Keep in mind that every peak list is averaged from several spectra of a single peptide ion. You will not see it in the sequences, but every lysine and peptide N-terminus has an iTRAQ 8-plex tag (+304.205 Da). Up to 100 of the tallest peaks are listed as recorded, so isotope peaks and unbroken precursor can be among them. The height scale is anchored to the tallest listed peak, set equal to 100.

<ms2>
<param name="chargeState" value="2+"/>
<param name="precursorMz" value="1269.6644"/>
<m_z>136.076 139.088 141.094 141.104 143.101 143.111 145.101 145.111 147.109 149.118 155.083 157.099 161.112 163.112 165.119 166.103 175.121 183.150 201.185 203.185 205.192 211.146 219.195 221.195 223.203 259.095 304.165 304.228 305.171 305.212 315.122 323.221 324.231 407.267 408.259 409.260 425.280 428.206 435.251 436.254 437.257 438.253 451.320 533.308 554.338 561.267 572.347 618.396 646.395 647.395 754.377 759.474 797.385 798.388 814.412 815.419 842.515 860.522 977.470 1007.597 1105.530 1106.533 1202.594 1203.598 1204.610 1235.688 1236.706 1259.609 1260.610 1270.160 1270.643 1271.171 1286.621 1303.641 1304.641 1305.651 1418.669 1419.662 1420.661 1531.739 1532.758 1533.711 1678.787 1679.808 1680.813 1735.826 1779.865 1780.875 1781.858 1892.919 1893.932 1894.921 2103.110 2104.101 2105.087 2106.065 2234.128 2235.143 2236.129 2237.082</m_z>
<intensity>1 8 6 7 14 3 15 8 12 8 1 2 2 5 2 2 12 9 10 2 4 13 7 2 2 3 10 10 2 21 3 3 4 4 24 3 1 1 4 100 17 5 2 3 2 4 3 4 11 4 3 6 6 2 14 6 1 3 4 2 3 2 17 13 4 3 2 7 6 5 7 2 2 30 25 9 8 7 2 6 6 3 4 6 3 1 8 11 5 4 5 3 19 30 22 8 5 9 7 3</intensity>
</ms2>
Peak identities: 175.121 y1 +R, 304.165 y2 +E, 561.267 y5 +GAE, 814.412 y8 +PGV, 977.470 y9 +Y, 1105.530 y11 +GA, 1202.594 y12 +P, 1303.641 y13 +T, 1418.669 y14 +D, 1531.739 y15 +I, 1678.787 y16 +F, 1779.865 y17 +T, 1892.919 y18 +I, 2103.110 y20 +PI, 436.254 b1 +M, 533.308 b2 +P, 646.395 b3 +I, 759.474 b4 +I, 860.522 b5 +T, 1007.597 b6 +F, 1235.688 b8 +ID, 2235.143 b19, 797.385 y8-NH3, 1286.621 y13-NH3, 842.515 b5-H2O, 408.259 a1, 618.396 a3, 155.083 int PG, 157.099 int GV, 183.150 int PI-CO, 211.146 int PI, 259.095 int EE, 324.231 int PII, 425.280 int PIIT, 572.347 int PIITF, 136.076 Imm-Y, 305.212 tag ion, 305.171 y2 M+1, 409.260 a1 M+1, 437.257 b1 M+1, 438.253 b1 M+2, 647.395 b3 M+1, 798.388 y8-NH3 M+1, 815.419 y8 M+1, 1106.533 y11 M+1, 1203.598 y12 M+1, 1204.610 y12 M+2, 1236.706 b8 M+1, 1304.641 y13 M+1, 1305.651 y13 M+2, 1419.662 y14 M+1, 1420.661 y14 M+2, 1532.758 y15 M+1, 1679.808 y16 M+1, 1680.813 y16 M+2, 1780.875 y17 M+1, 1781.858 y17 M+2, 1893.932 y18 M+1, 1894.921 y18 M+2, 2104.101 y20 M+1, 2105.087 y20 M+2, 2106.065 y20 M+3, 2236.129 b19 M+1
Proposed peptide: MPIITFIDTPGAYPGVGAEER (0.99)
Theoretical neutral mass: 2537.3143 Da
Share of listed intensity explained: 75%
Source protein: Acetyl-coenzyme A carboxylase carboxyl transferase subunit alpha (accA, P0ABD5)
Protein positions: 155-175
Protein's organism: Escherichia coli
Residues the ladder does not order: G11-A12, P14-V16, G17-E19

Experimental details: The sample comes from Escherichia coli. Precursors were fragmented using HCD.